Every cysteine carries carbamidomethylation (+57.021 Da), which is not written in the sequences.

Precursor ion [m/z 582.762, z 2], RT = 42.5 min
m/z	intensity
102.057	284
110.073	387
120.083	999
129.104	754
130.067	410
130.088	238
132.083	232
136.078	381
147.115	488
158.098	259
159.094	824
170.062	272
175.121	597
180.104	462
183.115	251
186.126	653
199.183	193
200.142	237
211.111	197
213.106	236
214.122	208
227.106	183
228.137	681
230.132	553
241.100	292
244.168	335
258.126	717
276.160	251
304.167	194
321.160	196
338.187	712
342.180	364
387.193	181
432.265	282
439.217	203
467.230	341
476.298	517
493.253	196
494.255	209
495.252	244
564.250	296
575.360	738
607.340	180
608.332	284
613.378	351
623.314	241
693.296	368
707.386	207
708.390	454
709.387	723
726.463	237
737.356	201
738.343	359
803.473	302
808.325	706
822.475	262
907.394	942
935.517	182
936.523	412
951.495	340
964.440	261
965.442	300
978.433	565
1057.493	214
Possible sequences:
- WAVDEMEER - very high
Formula: C49H73N13O18S
Explained intensity: 25%
Protein match: DNA translocase FtsK (RAK27_15675, A0AAW9K661)
Measured neutral mass: 1163.509 Da
Marked peaks:
102.057	284	E immonium
110.073	387	unknown
120.083	999	unknown
129.104	754	unknown
130.067	410	unknown
130.088	238	unknown
132.083	232	unknown
136.078	381	unknown
147.115	488	unknown
158.098	259	unknown
159.094	824	W immonium
170.062	272	unknown
175.121	597	y1
180.104	462	unknown
183.115	251	unknown
186.126	653	unknown
199.183	193	unknown
200.142	237	unknown
211.111	197	unknown
213.106	236	unknown
214.122	208	unknown
227.106	183	unknown
228.137	681	unknown
230.132	553	a2
241.100	292	unknown
244.168	335	unknown
258.126	717	b2
276.160	251	unknown
304.167	194	y2
321.160	196	unknown
338.187	712	unknown
342.180	364	unknown
387.193	181	unknown
432.265	282	unknown
439.217	203	unknown
467.230	341	unknown
476.298	517	unknown
493.253	196	unknown
494.255	209	unknown
495.252	244	unknown
564.250	296	y4
575.360	738	unknown
607.340	180	unknown
608.332	284	unknown
613.378	351	unknown
623.314	241	unknown
693.296	368	y5
707.386	207	unknown
708.390	454	unknown
709.387	723	unknown
726.463	237	unknown
737.356	201	unknown
738.343	359	unknown
803.473	302	unknown
808.325	706	y6
822.475	262	unknown
907.394	942	y7
935.517	182	unknown
936.523	412	unknown
951.495	340	unknown
964.440	261	unknown
965.442	300	unknown
978.433	565	y8
1057.493	214	unknown

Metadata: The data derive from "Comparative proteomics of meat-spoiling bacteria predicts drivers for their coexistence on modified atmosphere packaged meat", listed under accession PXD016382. Experimental condition: material: bacterial cells; medium: meat simulation medium; time: exponential growth phase. The enzyme used for digestion was trypsin. Instrument: Q Exactive HF-X, HCD.